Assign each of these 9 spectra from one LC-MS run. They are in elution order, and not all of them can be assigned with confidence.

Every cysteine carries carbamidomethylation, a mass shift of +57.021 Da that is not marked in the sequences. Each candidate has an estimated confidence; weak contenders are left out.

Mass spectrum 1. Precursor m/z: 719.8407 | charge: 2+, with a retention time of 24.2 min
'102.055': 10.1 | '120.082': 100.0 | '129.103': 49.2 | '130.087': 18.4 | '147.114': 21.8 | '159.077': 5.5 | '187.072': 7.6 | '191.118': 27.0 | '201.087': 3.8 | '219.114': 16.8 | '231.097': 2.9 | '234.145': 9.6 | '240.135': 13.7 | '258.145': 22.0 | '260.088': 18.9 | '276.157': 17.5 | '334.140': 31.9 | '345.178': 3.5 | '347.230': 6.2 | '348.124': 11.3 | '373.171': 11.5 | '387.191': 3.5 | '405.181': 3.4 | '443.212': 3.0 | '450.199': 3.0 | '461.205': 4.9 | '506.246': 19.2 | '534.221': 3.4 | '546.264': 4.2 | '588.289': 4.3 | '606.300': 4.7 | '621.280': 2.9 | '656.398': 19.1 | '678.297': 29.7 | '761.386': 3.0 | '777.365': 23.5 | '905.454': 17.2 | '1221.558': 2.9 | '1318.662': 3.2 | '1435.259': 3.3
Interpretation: FADAEKVGDTEEK
P(correct): 99%
Share of listed intensity explained: 80% | Residues whose order the peaks leave open: F1-A2, T10-E11
Marked peaks:
'102.055': 10.1 (imm E) | '120.082': 100.0 (imm F) | '129.103': 49.2 (y1-H2O) | '130.087': 18.4 (y1-NH3) | '147.114': 21.8 (y1) | '159.077': 5.5 (int(AD-CO)) | '187.072': 7.6 (int(AD)) | '191.118': 27.0 (a2) | '201.087': 3.8 (int(AE)) | '219.114': 16.8 (b2) | '231.097': 2.9 (int(TE)) | '234.145': 9.6 (?) | '240.135': 13.7 (?) | '258.145': 22.0 (y2-H2O) | '260.088': 18.9 (?) | '276.157': 17.5 (y2) | '334.140': 31.9 (b3) | '345.178': 3.5 (?) | '347.230': 6.2 (?) | '348.124': 11.3 (?) | '373.171': 11.5 (int(VGDT)) | '387.191': 3.5 (y3-H2O) | '405.181': 3.4 (b4) | '443.212': 3.0 (?) | '450.199': 3.0 (?) | '461.205': 4.9 (?) | '506.246': 19.2 (y4) | '534.221': 3.4 (b5) | '546.264': 4.2 (?) | '588.289': 4.3 (?) | '606.300': 4.7 (?) | '621.280': 2.9 (y5) | '656.398': 19.1 (?) | '678.297': 29.7 (y6) | '761.386': 3.0 (b7) | '777.365': 23.5 (y7) | '905.454': 17.2 (y8) | '1221.558': 2.9 (?) | '1318.662': 3.2 (?) | '1435.259': 3.3 (?)

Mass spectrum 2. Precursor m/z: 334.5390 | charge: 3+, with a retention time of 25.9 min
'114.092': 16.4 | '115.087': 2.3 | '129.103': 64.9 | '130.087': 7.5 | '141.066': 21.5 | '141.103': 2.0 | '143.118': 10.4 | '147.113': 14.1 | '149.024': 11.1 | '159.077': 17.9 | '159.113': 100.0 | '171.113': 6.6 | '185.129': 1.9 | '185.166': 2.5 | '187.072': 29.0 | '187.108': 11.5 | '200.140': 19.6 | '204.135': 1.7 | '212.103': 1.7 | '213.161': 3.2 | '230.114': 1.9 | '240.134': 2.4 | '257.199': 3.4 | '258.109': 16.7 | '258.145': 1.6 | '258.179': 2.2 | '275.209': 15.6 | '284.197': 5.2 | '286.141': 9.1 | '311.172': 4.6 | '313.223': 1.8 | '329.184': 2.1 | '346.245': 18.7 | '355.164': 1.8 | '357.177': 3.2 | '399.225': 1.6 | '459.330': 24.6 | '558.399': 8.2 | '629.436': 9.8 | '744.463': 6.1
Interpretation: SVADAVIAKK
P(correct): 99%
Share of listed intensity explained: 87% | Residues whose order the peaks leave open: S1-V2
Marked peaks:
'114.092': 16.4 (?) | '115.087': 2.3 (?) | '129.103': 64.9 (y1-H2O) | '130.087': 7.5 (y1-NH3) | '141.066': 21.5 (?) | '141.103': 2.0 (?) | '143.118': 10.4 (int(VA-CO)) | '147.113': 14.1 (y1) | '149.024': 11.1 (?) | '159.077': 17.9 (int(AD-CO)) | '159.113': 100.0 (a2) | '171.113': 6.6 (int(VA)) | '185.129': 1.9 (int(IA)) | '185.166': 2.5 (int(VI-CO)) | '187.072': 29.0 (int(AD)) | '187.108': 11.5 (b2) | '200.140': 19.6 (int(AK)) | '204.135': 1.7 (?) | '212.103': 1.7 (?) | '213.161': 3.2 (int(VI)) | '230.114': 1.9 (?) | '240.134': 2.4 (b3-H2O) | '257.199': 3.4 (y2-H2O) | '258.109': 16.7 (int(ADA)) | '258.145': 1.6 (b3) | '258.179': 2.2 (y2-NH3) | '275.209': 15.6 (y2) | '284.197': 5.2 (int(AVI)) | '286.141': 9.1 (int(VAD)) | '311.172': 4.6 (?) | '313.223': 1.8 (int(IAK)) | '329.184': 2.1 (?) | '346.245': 18.7 (y3) | '355.164': 1.8 (b4-H2O) | '357.177': 3.2 (int(VADA)) | '399.225': 1.6 (int(DAVI)) | '459.330': 24.6 (y4) | '558.399': 8.2 (y5) | '629.436': 9.8 (y6) | '744.463': 6.1 (y7)

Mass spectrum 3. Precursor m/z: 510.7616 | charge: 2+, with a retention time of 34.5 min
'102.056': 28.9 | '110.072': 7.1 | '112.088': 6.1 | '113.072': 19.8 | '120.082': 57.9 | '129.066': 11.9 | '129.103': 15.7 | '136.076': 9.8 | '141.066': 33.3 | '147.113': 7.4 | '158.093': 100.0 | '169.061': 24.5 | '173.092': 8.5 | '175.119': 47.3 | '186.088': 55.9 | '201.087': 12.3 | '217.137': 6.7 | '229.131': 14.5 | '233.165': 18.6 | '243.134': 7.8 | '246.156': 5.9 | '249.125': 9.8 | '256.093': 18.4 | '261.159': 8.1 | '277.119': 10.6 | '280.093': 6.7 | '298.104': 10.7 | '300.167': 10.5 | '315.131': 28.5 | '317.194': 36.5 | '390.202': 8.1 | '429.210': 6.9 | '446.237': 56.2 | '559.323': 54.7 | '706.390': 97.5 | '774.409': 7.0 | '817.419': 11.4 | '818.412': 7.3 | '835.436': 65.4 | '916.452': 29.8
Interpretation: NAEFIEAAR
P(correct): 99%
Share of listed intensity explained: 82% | Residues whose order the peaks leave open: N1-A2
Marked peaks:
'102.056': 28.9 (imm E) | '110.072': 7.1 (?) | '112.088': 6.1 (imm R-NH3) | '113.072': 19.8 (?) | '120.082': 57.9 (imm F) | '129.066': 11.9 (?) | '129.103': 15.7 (?) | '136.076': 9.8 (?) | '141.066': 33.3 (?) | '147.113': 7.4 (?) | '158.093': 100.0 (a2) | '169.061': 24.5 (b2-NH3) | '173.092': 8.5 (int(AE-CO)) | '175.119': 47.3 (y1) | '186.088': 55.9 (b2) | '201.087': 12.3 (int(AE)) | '217.137': 6.7 (?) | '229.131': 14.5 (y2-NH3) | '233.165': 18.6 (int(FI-CO)) | '243.134': 7.8 (int(IE)) | '246.156': 5.9 (y2) | '249.125': 9.8 (int(EF-CO)) | '256.093': 18.4 (?) | '261.159': 8.1 (int(FI)) | '277.119': 10.6 (int(EF)) | '280.093': 6.7 (?) | '298.104': 10.7 (b3-NH3) | '300.167': 10.5 (y3-NH3) | '315.131': 28.5 (b3) | '317.194': 36.5 (y3) | '390.202': 8.1 (int(EFI)) | '429.210': 6.9 (y4-NH3) | '446.237': 56.2 (y4) | '559.323': 54.7 (y5) | '706.390': 97.5 (y6) | '774.409': 7.0 (?) | '817.419': 11.4 (y7-H2O) | '818.412': 7.3 (y7-NH3) | '835.436': 65.4 (y7) | '916.452': 29.8 (?)

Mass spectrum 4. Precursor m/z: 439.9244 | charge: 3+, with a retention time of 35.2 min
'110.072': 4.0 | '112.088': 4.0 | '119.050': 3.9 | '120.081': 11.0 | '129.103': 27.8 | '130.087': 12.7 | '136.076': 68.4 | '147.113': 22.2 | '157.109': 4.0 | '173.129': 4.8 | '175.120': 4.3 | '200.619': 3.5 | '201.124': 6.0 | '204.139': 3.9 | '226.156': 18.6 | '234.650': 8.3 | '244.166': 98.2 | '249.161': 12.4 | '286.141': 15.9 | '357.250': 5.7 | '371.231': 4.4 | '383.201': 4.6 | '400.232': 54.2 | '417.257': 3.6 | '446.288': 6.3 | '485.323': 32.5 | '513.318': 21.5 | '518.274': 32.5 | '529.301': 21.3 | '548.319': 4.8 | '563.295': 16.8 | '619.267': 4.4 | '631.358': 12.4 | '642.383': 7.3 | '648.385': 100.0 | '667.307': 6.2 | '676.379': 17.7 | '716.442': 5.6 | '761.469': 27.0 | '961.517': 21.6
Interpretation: RKDIYLGDIPK
P(correct): 99%
Share of listed intensity explained: 75% | Residues whose order the peaks leave open: R1-D3, G7-D8
Marked peaks:
'110.072': 4.0 (?) | '112.088': 4.0 (imm R-NH3) | '119.050': 3.9 (?) | '120.081': 11.0 (?) | '129.103': 27.8 (y1-H2O) | '130.087': 12.7 (y1-NH3) | '136.076': 68.4 (imm Y) | '147.113': 22.2 (y1) | '157.109': 4.0 (?) | '173.129': 4.8 (?) | '175.120': 4.3 (?) | '200.619': 3.5 (b3²⁺) | '201.124': 6.0 (?) | '204.139': 3.9 (?) | '226.156': 18.6 (y2-H2O) | '234.650': 8.3 (?) | '244.166': 98.2 (y2) | '249.161': 12.4 (?) | '286.141': 15.9 (int(LGD)) | '357.250': 5.7 (y3) | '371.231': 4.4 (?) | '383.201': 4.6 (b3-NH3) | '400.232': 54.2 (b3) | '417.257': 3.6 (?) | '446.288': 6.3 (?) | '485.323': 32.5 (a4) | '513.318': 21.5 (b4) | '518.274': 32.5 (?) | '529.301': 21.3 (y5) | '548.319': 4.8 (?) | '563.295': 16.8 (?) | '619.267': 4.4 (?) | '631.358': 12.4 (?) | '642.383': 7.3 (y6) | '648.385': 100.0 (a5) | '667.307': 6.2 (?) | '676.379': 17.7 (b5) | '716.442': 5.6 (?) | '761.469': 27.0 (?) | '961.517': 21.6 (b8)

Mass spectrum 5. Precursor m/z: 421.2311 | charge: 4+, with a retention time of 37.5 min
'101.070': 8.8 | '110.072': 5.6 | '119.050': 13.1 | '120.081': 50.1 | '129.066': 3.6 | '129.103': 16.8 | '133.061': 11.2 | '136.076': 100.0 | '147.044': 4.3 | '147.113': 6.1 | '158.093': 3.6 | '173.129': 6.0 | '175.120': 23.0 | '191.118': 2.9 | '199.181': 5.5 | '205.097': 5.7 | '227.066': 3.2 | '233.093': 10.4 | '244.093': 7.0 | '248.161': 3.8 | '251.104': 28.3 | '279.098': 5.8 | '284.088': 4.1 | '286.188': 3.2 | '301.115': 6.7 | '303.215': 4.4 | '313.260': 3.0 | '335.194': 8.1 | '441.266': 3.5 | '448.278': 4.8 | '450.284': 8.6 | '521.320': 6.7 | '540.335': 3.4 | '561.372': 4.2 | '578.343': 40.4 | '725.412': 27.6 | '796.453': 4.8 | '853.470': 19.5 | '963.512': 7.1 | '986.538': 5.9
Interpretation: TVLILHDDDPM[+15.9949]LKR
P(correct): 60%
Marked peaks:
'101.070': 8.8 (?) | '110.072': 5.6 (imm H) | '119.050': 13.1 (?) | '120.081': 50.1 (?) | '129.066': 3.6 (?) | '129.103': 16.8 (?) | '133.061': 11.2 (?) | '136.076': 100.0 (?) | '147.044': 4.3 (?) | '147.113': 6.1 (?) | '158.093': 3.6 (y1-NH3) | '173.129': 6.0 (a2) | '175.120': 23.0 (y1) | '191.118': 2.9 (?) | '199.181': 5.5 (?) | '205.097': 5.7 (?) | '227.066': 3.2 (?) | '233.093': 10.4 (?) | '244.093': 7.0 (?) | '248.161': 3.8 (?) | '251.104': 28.3 (?) | '279.098': 5.8 (?) | '284.088': 4.1 (?) | '286.188': 3.2 (y2-NH3) | '301.115': 6.7 (?) | '303.215': 4.4 (y2) | '313.260': 3.0 (?) | '335.194': 8.1 (?) | '441.266': 3.5 (?) | '448.278': 4.8 (?) | '450.284': 8.6 (?) | '521.320': 6.7 (?) | '540.335': 3.4 (?) | '561.372': 4.2 (?) | '578.343': 40.4 (?) | '725.412': 27.6 (?) | '796.453': 4.8 (?) | '853.470': 19.5 (?) | '963.512': 7.1 (?) | '986.538': 5.9 (?)
Apparently also in the isolation window: YDQGAFGAFKR (3+, m/z 420.55): b2 279.10, y3 450.28, y4 521.32, y5 578.34, y6 725.41, y8 853.47

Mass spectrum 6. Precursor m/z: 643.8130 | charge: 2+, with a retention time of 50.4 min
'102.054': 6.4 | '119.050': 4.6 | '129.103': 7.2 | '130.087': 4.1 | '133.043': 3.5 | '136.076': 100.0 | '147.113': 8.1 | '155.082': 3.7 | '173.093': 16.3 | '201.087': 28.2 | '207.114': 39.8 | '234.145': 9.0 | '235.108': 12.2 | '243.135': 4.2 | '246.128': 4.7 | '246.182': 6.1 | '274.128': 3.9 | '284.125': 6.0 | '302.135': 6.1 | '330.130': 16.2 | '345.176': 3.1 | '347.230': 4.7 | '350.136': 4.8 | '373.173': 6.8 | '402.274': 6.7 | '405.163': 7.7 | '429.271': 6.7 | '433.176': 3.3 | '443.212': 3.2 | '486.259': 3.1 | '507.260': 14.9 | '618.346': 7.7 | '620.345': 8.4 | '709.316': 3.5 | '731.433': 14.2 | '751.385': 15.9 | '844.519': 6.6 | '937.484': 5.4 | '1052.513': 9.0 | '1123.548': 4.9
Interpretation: YADSVMLCLSK
P(correct): 99%
Share of listed intensity explained: 65% | Residues whose order the peaks leave open: S4-V5
Marked peaks:
'102.054': 6.4 (?) | '119.050': 4.6 (?) | '129.103': 7.2 (y1-H2O) | '130.087': 4.1 (y1-NH3) | '133.043': 3.5 (imm C(cam)) | '136.076': 100.0 (imm Y) | '147.113': 8.1 (y1) | '155.082': 3.7 (?) | '173.093': 16.3 (?) | '201.087': 28.2 (?) | '207.114': 39.8 (a2) | '234.145': 9.0 (y2) | '235.108': 12.2 (b2) | '243.135': 4.2 (?) | '246.128': 4.7 (?) | '246.182': 6.1 (?) | '274.128': 3.9 (?) | '284.125': 6.0 (int(DSV-H2O)) | '302.135': 6.1 (int(DSV)) | '330.130': 16.2 (?) | '345.176': 3.1 (?) | '347.230': 4.7 (y3) | '350.136': 4.8 (b3) | '373.173': 6.8 (int(ADSV)) | '402.274': 6.7 (?) | '405.163': 7.7 (int(MLC)) | '429.271': 6.7 (?) | '433.176': 3.3 (int(DSVM)) | '443.212': 3.2 (?) | '486.259': 3.1 (?) | '507.260': 14.9 (y4) | '618.346': 7.7 (?) | '620.345': 8.4 (y5) | '709.316': 3.5 (?) | '731.433': 14.2 (?) | '751.385': 15.9 (y6) | '844.519': 6.6 (?) | '937.484': 5.4 (y8) | '1052.513': 9.0 (y9) | '1123.548': 4.9 (y10)

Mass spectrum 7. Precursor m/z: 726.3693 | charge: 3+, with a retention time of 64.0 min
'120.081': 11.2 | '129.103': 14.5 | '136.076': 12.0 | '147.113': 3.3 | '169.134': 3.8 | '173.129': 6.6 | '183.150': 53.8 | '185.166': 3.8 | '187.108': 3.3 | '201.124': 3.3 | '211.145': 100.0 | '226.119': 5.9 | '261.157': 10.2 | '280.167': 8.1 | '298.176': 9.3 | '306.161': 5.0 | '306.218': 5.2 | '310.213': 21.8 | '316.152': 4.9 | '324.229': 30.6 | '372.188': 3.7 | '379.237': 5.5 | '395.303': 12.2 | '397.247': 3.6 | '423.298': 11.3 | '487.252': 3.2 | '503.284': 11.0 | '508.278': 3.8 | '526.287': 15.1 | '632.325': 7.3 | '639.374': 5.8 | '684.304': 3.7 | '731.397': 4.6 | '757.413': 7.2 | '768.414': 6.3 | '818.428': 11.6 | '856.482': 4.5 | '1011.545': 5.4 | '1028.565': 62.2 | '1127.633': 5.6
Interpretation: FACLWVEDGKVVAPIADMR
P(correct): 55%
Alternatives: NISGLWIDVFPLDGYPENK [5%]
Different peptides fit this precursor.
Marked peaks for the leading candidate:
'120.081': 11.2 (imm F) | '129.103': 14.5 (?) | '136.076': 12.0 (?) | '147.113': 3.3 (?) | '169.134': 3.8 (?) | '173.129': 6.6 (?) | '183.150': 53.8 (?) | '185.166': 3.8 (?) | '187.108': 3.3 (?) | '201.124': 3.3 (?) | '211.145': 100.0 (?) | '226.119': 5.9 (?) | '261.157': 10.2 (?) | '280.167': 8.1 (?) | '298.176': 9.3 (?) | '306.161': 5.0 (y2) | '306.218': 5.2 (?) | '310.213': 21.8 (?) | '316.152': 4.9 (?) | '324.229': 30.6 (?) | '372.188': 3.7 (?) | '379.237': 5.5 (?) | '395.303': 12.2 (?) | '397.247': 3.6 (?) | '423.298': 11.3 (?) | '487.252': 3.2 (?) | '503.284': 11.0 (?) | '508.278': 3.8 (?) | '526.287': 15.1 (?) | '632.325': 7.3 (?) | '639.374': 5.8 (?) | '684.304': 3.7 (?) | '731.397': 4.6 (?) | '757.413': 7.2 (?) | '768.414': 6.3 (?) | '818.428': 11.6 (?) | '856.482': 4.5 (?) | '1011.545': 5.4 (?) | '1028.565': 62.2 (?) | '1127.633': 5.6 (?)
Apparently also in the isolation window: LPLVPLSVELENK (2+, m/z 725.93): y1 147.11, b2 211.15, y2 261.16, b3 324.23, b4 423.30, y4 503.28, y5 632.33, y6 731.40, y7 818.43, y9 1028.57, y10 1127.63

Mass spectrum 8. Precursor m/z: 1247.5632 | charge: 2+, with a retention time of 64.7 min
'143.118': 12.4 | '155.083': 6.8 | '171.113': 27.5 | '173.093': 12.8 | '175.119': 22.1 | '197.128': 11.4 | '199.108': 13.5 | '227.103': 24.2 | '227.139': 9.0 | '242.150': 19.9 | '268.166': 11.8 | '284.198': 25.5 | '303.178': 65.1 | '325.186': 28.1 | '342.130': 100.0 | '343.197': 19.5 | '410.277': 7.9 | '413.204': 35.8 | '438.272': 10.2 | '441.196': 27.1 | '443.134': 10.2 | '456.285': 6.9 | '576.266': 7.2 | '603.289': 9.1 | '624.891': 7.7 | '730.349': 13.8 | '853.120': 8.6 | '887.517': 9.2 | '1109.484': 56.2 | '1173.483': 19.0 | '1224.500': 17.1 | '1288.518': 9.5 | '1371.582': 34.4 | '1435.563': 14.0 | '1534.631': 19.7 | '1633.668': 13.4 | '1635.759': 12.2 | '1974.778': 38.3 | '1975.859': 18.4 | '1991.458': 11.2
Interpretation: LGLATPEDVYFDSYETM[+15.9949]QDAGR
P(correct): 90%
Share of listed intensity explained: 58% | Residues whose order the peaks leave open: L1-G2, A4-T5, P6-Y10, S13-D19, A20-G21
Marked peaks:
'143.118': 12.4 (a2) | '155.083': 6.8 (?) | '171.113': 27.5 (b2) | '173.093': 12.8 (?) | '175.119': 22.1 (y1) | '197.128': 11.4 (?) | '199.108': 13.5 (?) | '227.103': 24.2 (?) | '227.139': 9.0 (?) | '242.150': 19.9 (int(GLA)) | '268.166': 11.8 (?) | '284.198': 25.5 (b3) | '303.178': 65.1 (y3) | '325.186': 28.1 (?) | '342.130': 100.0 (int(PED)) | '343.197': 19.5 (int(GLAT)) | '410.277': 7.9 (?) | '413.204': 35.8 (?) | '438.272': 10.2 (b5-H2O) | '441.196': 27.1 (int(PEDV)) | '443.134': 10.2 (?) | '456.285': 6.9 (b5) | '576.266': 7.2 (?) | '603.289': 9.1 (?) | '624.891': 7.7 (?) | '730.349': 13.8 (y7-CH4SO) | '853.120': 8.6 (?) | '887.517': 9.2 (?) | '1109.484': 56.2 (y10-CH4SO) | '1173.483': 19.0 (y10) | '1224.500': 17.1 (?) | '1288.518': 9.5 (y11) | '1371.582': 34.4 (y12-CH4SO) | '1435.563': 14.0 (y12) | '1534.631': 19.7 (?) | '1633.668': 13.4 (?) | '1635.759': 12.2 (?) | '1974.778': 38.3 (?) | '1975.859': 18.4 (?) | '1991.458': 11.2 (?)

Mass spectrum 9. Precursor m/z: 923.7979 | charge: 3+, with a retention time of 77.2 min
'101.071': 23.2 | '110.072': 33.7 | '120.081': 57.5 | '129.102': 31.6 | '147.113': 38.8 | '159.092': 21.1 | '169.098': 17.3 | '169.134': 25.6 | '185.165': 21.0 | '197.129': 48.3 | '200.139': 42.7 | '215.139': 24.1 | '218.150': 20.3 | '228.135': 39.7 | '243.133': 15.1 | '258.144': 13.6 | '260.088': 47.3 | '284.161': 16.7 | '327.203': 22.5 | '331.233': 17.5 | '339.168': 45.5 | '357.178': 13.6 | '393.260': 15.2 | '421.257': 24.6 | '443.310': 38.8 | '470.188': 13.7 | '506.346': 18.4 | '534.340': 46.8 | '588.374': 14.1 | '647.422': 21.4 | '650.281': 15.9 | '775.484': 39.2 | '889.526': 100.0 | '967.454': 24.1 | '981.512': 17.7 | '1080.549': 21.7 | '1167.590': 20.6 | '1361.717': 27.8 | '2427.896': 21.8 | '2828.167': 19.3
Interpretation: LVAHLLQNPMQDGGQWDMFSGLLAK
P(correct): 90%
Share of listed intensity explained: 56% | Residues whose order the peaks leave open: L1-H4, P9-Q15, D17-F19, S20-L22
Marked peaks:
'101.071': 23.2 (imm Q) | '110.072': 33.7 (imm H) | '120.081': 57.5 (imm F) | '129.102': 31.6 (y1-H2O) | '147.113': 38.8 (y1) | '159.092': 21.1 (imm W) | '169.098': 17.3 (?) | '169.134': 25.6 (?) | '185.165': 21.0 (a2) | '197.129': 48.3 (?) | '200.139': 42.7 (y2-H2O) | '215.139': 24.1 (?) | '218.150': 20.3 (y2) | '228.135': 39.7 (?) | '243.133': 15.1 (?) | '258.144': 13.6 (int(SGL)) | '260.088': 47.3 (?) | '284.161': 16.7 (?) | '327.203': 22.5 (?) | '331.233': 17.5 (y3) | '339.168': 45.5 (?) | '357.178': 13.6 (?) | '393.260': 15.2 (a4) | '421.257': 24.6 (b4) | '443.310': 38.8 (?) | '470.188': 13.7 (?) | '506.346': 18.4 (a5) | '534.340': 46.8 (b5) | '588.374': 14.1 (y6) | '647.422': 21.4 (b6) | '650.281': 15.9 (?) | '775.484': 39.2 (b7) | '889.526': 100.0 (b8) | '967.454': 24.1 (?) | '981.512': 17.7 (y9) | '1080.549': 21.7 (?) | '1167.590': 20.6 (y10) | '1361.717': 27.8 (?) | '2427.896': 21.8 (?) | '2828.167': 19.3 (?)

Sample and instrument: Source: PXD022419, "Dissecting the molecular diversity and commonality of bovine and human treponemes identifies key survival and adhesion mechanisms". Sample conditions: material: cell pellet. Protease: trypsin. Instrument for these spectra: Q Exactive.